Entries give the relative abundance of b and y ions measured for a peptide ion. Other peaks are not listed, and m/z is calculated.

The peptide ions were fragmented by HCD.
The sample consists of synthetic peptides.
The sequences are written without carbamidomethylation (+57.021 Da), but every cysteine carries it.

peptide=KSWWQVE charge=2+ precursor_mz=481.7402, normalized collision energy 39
148.060=100.0 "y1",
216.134=5.8 "b2",
247.129=25.4 "y2",
294.650=6.2 "b4(2+)",
358.679=0.5 "b5(2+)",
375.187=0.6 "y3",
402.214=11.9 "b3",
408.214=0.6 "b6(2+)",
588.293=12.4 "b4",
716.352=7.0 "b5",
815.420=0.7 "b6"

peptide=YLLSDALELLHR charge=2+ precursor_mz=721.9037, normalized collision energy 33
175.119=18.6 "y1",
277.155=100.0 "b2",
312.178=19.5 "y2",
390.239=8.8 "b3",
390.740=1.3 "y6(2+)",
425.262=15.4 "y3",
426.259=4.6 "y7(2+)",
477.271=2.4 "b4",
483.772=4.6 "y8(2+)",
527.288=14.4 "y9(2+)",
538.346=23.5 "y4",
583.830=20.8 "y10(2+)",
592.298=1.7 "b5",
640.372=6.0 "y11(2+)",
663.335=2.7 "b6",
667.389=30.6 "y5",
776.419=0.8 "b7",
780.473=27.2 "y6",
851.510=32.6 "y7",
905.461=1.2 "b8",
966.537=32.9 "y8",
1018.546=1.0 "b9",
1053.569=85.4 "y9",
1131.630=0.5 "b10",
1166.653=66.5 "y10",
1268.688=0.5 "b11",
1279.737=3.5 "y11"

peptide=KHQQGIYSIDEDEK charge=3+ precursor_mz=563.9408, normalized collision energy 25
147.113=6.2 "y1",
261.643=1.8 "b4(2+)",
266.161=8.5 "b2",
276.155=29.8 "y2",
290.154=6.9 "b5(2+)",
318.130=1.0 "y5(2+)",
346.696=62.8 "b6(2+)",
374.672=8.0 "y6(2+)",
391.182=7.6 "y3",
394.220=5.6 "b3",
418.188=7.0 "y7(2+)",
428.227=42.0 "b7(2+)",
471.743=33.1 "b8(2+)",
499.719=33.1 "y8(2+)",
520.225=17.1 "y4",
522.278=5.3 "b4",
528.285=8.0 "b9(2+)",
556.261=1.0 "y9(2+)",
579.300=21.6 "b5",
584.772=0.3 "y10(2+)",
585.799=10.2 "b10(2+)",
635.252=88.2 "y5",
648.801=1.5 "y11(2+)",
650.320=3.0 "b11(2+)",
692.384=53.8 "b6",
707.833=17.1 "b12(2+)",
712.831=2.0 "y12(2+)",
748.336=50.6 "y6",
772.355=3.4 "b13(2+)",
781.360=3.0 "y13(2+)",
835.368=100.0 "y7",
855.447=12.7 "b7",
942.479=10.4 "b8",
998.431=70.9 "y8",
1055.563=1.0 "b9",
1111.515=1.4 "y9",
1168.537=2.3 "y10"

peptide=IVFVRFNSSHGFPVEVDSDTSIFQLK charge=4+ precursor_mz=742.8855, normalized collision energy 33
147.113=60.2 "y1",
213.160=33.7 "b2",
260.197=46.8 "y2",
268.166=23.5 "y4(2+)",
388.255=15.4 "y3",
535.324=59.7 "y4",
594.320=25.3 "b10(2+)",
622.830=100.0 "b11(2+)",
648.408=22.7 "y5",
696.365=86.9 "b12(2+)",
698.344=13.0 "y19(3+)",
735.440=48.1 "y6",
744.891=27.0 "b13(2+)",
774.378=15.1 "b21(3+)",
789.406=13.7 "y14(2+)",
794.425=61.0 "b14(2+)",
836.488=32.8 "y7",
858.946=94.1 "b15(2+)",
908.481=32.6 "b16(2+)",
941.476=16.4 "b25(3+)",
951.515=26.6 "y8",
965.994=24.5 "b17(2+)",
1009.510=10.7 "b18(2+)",
1038.547=13.3 "y9",
1050.573=13.3 "b9",
1153.573=20.8 "y10",
1187.632=14.2 "b10",
1391.722=22.6 "b12"

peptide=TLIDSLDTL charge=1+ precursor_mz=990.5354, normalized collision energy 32
215.139=100.0 "b2",
233.150=9.7 "y2",
328.223=19.9 "b3",
348.177=3.1 "y3",
443.250=25.8 "b4",
461.261=2.4 "y4",
530.282=31.1 "b5",
548.293=1.8 "y5",
643.366=6.4 "b6",
663.320=1.6 "y6",
758.393=12.7 "b7",
776.404=1.7 "y7",
859.441=4.1 "b8"

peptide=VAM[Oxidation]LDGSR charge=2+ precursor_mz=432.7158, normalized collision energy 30
171.113=36.9 "b2",
175.119=20.6 "y1",
262.151=2.9 "y2",
318.148=31.4 "b3",
319.172=40.0 "y3",
347.663=23.0 "y6(2+)",
383.182=12.0 "y7(2+)",
434.199=71.9 "y4",
547.283=100.0 "y5",
694.319=48.8 "y6",
765.356=34.9 "y7"

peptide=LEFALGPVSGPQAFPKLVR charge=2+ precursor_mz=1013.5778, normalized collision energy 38
175.119=42.9 "y1",
243.134=100.0 "b2",
274.187=9.8 "y2",
387.271=6.2 "y3",
390.202=47.2 "b3",
461.239=12.6 "b4",
515.366=4.6 "y4",
528.322=7.3 "y9(2+)",
600.348=8.0 "y11(2+)",
612.419=54.3 "y5",
759.488=25.0 "y6",
830.525=22.7 "y7",
926.522=5.9 "b18(2+)",
1055.636=43.3 "y9",
1112.657=69.4 "y10",
1199.690=74.8 "y11",
1298.758=8.6 "y12",
1395.811=65.7 "y13",
1452.832=84.3 "y14",
1565.916=20.3 "y15"

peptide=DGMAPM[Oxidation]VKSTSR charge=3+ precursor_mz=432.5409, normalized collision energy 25
173.056=6.2 "b2",
175.119=1.3 "y1",
289.666=0.6 "y5(2+)",
304.096=9.1 "b3",
339.201=0.4 "y6(2+)",
363.199=1.0 "y3",
375.133=2.2 "b4",
412.718=6.0 "y7(2+)",
450.231=5.5 "y4",
461.245=100.0 "y8(2+)",
496.763=99.8 "y9(2+)",
562.284=20.4 "y10(2+)",
578.326=4.5 "y5",
590.794=6.5 "y11(2+)",
677.394=5.0 "y6",
824.429=2.2 "y7",
921.482=1.9 "y8"

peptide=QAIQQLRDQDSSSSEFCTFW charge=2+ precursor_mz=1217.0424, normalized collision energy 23
200.103=26.1 "b2",
205.097=38.6 "y1",
313.187=54.1 "b3",
352.166=100.0 "y2",
441.246=15.2 "b4",
453.213=27.2 "y3",
569.304=17.5 "b5",
613.244=78.8 "y4",
760.312=77.1 "y5",
837.390=67.2 "b15(2+)",
838.489=41.2 "b7",
876.352=20.1 "y14(2+)",
910.924=46.6 "b16(2+)",
932.894=19.1 "y15(2+)",
953.516=27.9 "b8",
990.939=51.1 "b17(2+)",
1041.463=62.0 "b18(2+)",
1060.953=37.9 "y17(2+)",
1081.575=39.4 "b9",
1114.997=92.8 "b19(2+)",
1196.602=71.3 "b10",
1237.483=19.9 "y10",
1283.634=42.0 "b11",
1370.666=34.4 "b12",
1457.698=44.9 "b13",
1544.730=36.4 "b14",
1673.773=56.5 "b15",
1751.697=42.9 "y14",
1820.841=65.1 "b16",
1980.872=30.6 "b17"

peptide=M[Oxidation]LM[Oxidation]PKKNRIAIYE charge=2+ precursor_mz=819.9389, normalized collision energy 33
148.060=5.4 "y1",
261.127=41.9 "b2",
311.124=29.6 "y2",
408.162=19.8 "b3",
424.208=1.5 "y3",
516.278=2.4 "b8(2+)",
567.835=7.7 "y9(2+)",
572.820=2.1 "b9(2+)",
608.329=15.6 "y5",
608.339=15.6 "b10(2+)",
616.362=41.1 "y10(2+)",
664.881=14.3 "b11(2+)",
689.879=19.8 "y11(2+)",
746.412=15.8 "b12(2+)",
746.421=15.8 "y12(2+)",
764.430=3.9 "y6",
878.473=20.5 "y7",
1006.568=24.7 "y8",
1134.663=7.5 "y9",
1144.633=1.9 "b9",
1215.670=2.2 "b10",
1231.716=100.0 "y10",
1378.751=2.8 "y11"

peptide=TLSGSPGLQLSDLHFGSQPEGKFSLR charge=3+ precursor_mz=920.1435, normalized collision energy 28
175.119=5.2 "y1",
215.139=28.1 "b2",
302.171=4.9 "b3",
375.235=2.3 "y3",
446.225=6.6 "b5",
467.261=4.6 "y8(2+)",
522.303=4.9 "y4",
676.852=3.3 "y12(2+)",
707.420=8.3 "y6",
713.383=3.5 "b8",
745.381=7.1 "y13(2+)",
801.923=11.8 "y14(2+)",
849.428=4.1 "b17(2+)",
859.436=3.5 "y15(2+)",
902.952=17.9 "y16(2+)",
933.515=30.5 "y8",
959.495=18.5 "y17(2+)",
1023.524=14.3 "y18(2+)",
1061.574=4.0 "y9",
1080.066=7.0 "y19(2+)",
1108.577=17.8 "y20(2+)",
1148.606=13.8 "y10",
1157.103=100.0 "y21(2+)",
1192.598=4.2 "b23(2+)",
1200.619=7.1 "y22(2+)",
1205.627=16.7 "y11",
1229.130=14.0 "y23(2+)",
1272.646=54.7 "y24(2+)",
1352.696=13.0 "y12",
1489.755=7.6 "y13",
1602.839=5.0 "y14",
1717.866=1.7 "y15"

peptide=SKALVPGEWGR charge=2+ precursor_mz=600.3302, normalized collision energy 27
175.119=0.6 "y1",
216.134=16.3 "b2",
232.140=0.4 "y2",
287.171=6.3 "b3",
327.203=0.5 "b7(2+)",
351.172=1.0 "y6(2+)",
400.255=9.9 "b4",
400.706=0.2 "y7(2+)",
418.220=2.6 "y3",
499.324=33.5 "b5",
547.262=0.3 "y4",
556.814=2.5 "y10(2+)",
596.377=0.8 "b6",
604.284=2.2 "y5",
653.398=0.2 "b7",
701.337=100.0 "y6",
782.441=0.6 "b8",
800.405=19.1 "y7",
913.489=13.4 "y8",
968.520=0.2 "b9",
984.526=26.7 "y9"

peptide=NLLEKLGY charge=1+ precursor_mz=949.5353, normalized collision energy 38
182.081=5.6 "y1",
228.134=100.0 "b2",
239.103=4.7 "y2",
341.218=70.0 "b3",
352.187=2.4 "y3",
470.261=9.1 "b4",
480.282=16.9 "y4",
609.324=2.8 "y5",
711.440=14.0 "b6"

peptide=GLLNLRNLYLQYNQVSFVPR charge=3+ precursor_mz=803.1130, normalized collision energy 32
171.113=4.8 "b2",
175.119=9.1 "y1",
272.172=56.2 "y2",
284.197=3.0 "b3",
371.240=17.3 "y3",
391.238=1.3 "b7(2+)",
398.240=2.4 "b4",
447.780=5.9 "b8(2+)",
473.759=0.8 "y8(2+)",
511.324=1.9 "b5",
518.309=18.9 "y4",
529.311=8.2 "b9(2+)",
585.853=6.5 "b10(2+)",
605.341=100.0 "y5",
649.883=4.9 "b11(2+)",
667.425=6.3 "b6",
704.409=60.8 "y6",
731.414=4.4 "b12(2+)",
781.468=10.9 "b7",
788.436=3.8 "b13(2+)",
832.468=29.2 "y7",
852.465=9.7 "b14(2+)",
894.552=30.2 "b8",
901.999=2.6 "b15(2+)",
945.515=4.2 "b16(2+)",
946.510=52.6 "y8",
949.008=2.9 "y15(2+)",
1005.550=3.4 "y16(2+)",
1057.615=53.5 "b9",
1062.571=6.4 "y17(2+)",
1109.574=44.3 "y9",
1119.113=3.9 "y18(2+)",
1170.699=37.2 "b10",
1237.632=18.0 "y10",
1298.758=29.4 "b11",
1350.716=6.3 "y11",
1461.821=6.7 "b12",
1575.864=4.2 "b13"